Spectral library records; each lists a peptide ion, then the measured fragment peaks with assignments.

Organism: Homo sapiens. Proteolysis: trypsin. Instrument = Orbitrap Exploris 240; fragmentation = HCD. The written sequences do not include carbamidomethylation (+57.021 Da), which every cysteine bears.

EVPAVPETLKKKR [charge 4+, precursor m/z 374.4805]
102.055, 11 a1 / 109.028, 7 / 116.071, 3 / 129.102, 34 / 138.091, 5 / 141.102, 27 internal PA-CO / 143.118, 10 / 155.118, 3
156.101, 4 / 169.097, 57 internal PA / 175.119, 29 y1 / 183.112, 51 / 187.107, 2 / 187.143, 7 / 199.107, 18 internal PE-CO / 201.123, 35 a2
211.107, 7 b2-H2O / 227.102, 18 internal PE / 229.118, 13 b2 / 240.170, 7 / 257.196, 5 internal KK / 258.516, 3 y6+++ / 268.165, 21 internal VPA / 271.692, 2 y4-NH3++
280.205, 7 y4++ / 286.010, 7 / 287.007, 9 / 289.004, 3 / 303.213, 12 y2 / 308.159, 21 b3-H2O / 310.139, 4 internal PET-H2O / 312.951, 3
313.200, 4 / 317.453, 3 y11++++ / 326.169, 8 b3 / 328.149, 10 internal PET / 333.881, 30 y8+++ / 336.747, 8 y5++ / 351.202, 3 / 356.070, 23
357.067, 22 / 359.066, 7 / 365.218, 5 internal PAVP / 378.266, 3 y6-H2O++ / 379.196, 7 b4-H2O / 387.271, 27 y6++ / 397.208, 16 b4 / 413.240, 2
422.934, 10 y11+++ / 423.269, 12 y11+++ isotope / 431.308, 24 y3 / 433.781, 5 / 442.787, 21 y7-H2O++ / 451.792, 18 y7++ / 482.308, 7 / 491.313, 11 y8-H2O++
500.318, 100 y8++ / 549.852, 9 y9++ / 559.403, 24 y4 / 585.372, 7 y10++ / 672.487, 11 y5 / 773.534, 22 y6 / 902.577, 10 y7 / 999.626, 7 y8
Estimated probability: 0.99

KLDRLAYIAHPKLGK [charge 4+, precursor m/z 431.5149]
110.064, 7 / 110.071, 100 immonium H / 115.087, 8 / 120.081, 6 / 129.102, 65 y1-H2O / 130.086, 12 y1-NH3 / 133.086, 7 / 136.076, 24 immonium Y
143.118, 5 / 147.112, 13 y1 / 167.055, 13 / 175.118, 6 / 204.134, 12 y2 / 208.953, 14 / 210.109, 29 / 210.950, 8
226.155, 26 / 244.165, 12 / 262.680, 7 / 270.157, 6 / 271.685, 19 y5++ / 317.218, 16 y3 / 320.919, 5 / 327.201, 6
339.238, 9 internal PKL / 344.976, 24 / 359.028, 28 / 361.026, 74 / 389.896, 5 / 396.261, 6 internal PKLG / 414.270, 7 / 415.035, 13
421.727, 9 / 422.234, 13 b7-NH3++ / 422.745, 5 / 423.248, 6 / 427.256, 5 p-NH3++++ / 427.508, 13 / 445.313, 9 y4 / 461.272, 5 internal LAYI
473.297, 7 / 487.289, 5 b8++ / 488.618, 5 / 513.299, 6 / 514.296, 6 b9-NH3++ / 517.805, 6 / 524.354, 10 / 526.313, 6 b14+++
532.318, 15 y14+++ / 542.368, 32 y5 / 543.363, 10 / 545.299, 7 / 591.346, 6 b10++ / 650.822, 6 / 680.408, 5 b6-NH3 / 732.398, 11
803.432, 5 / 843.468, 10 b7-NH3 / 845.472, 9 / 888.523, 6 / 916.514, 12 / 1027.590, 7 b9-NH3 / 1044.603, 5 b9 / 1053.572, 7
Estimated probability: 0.99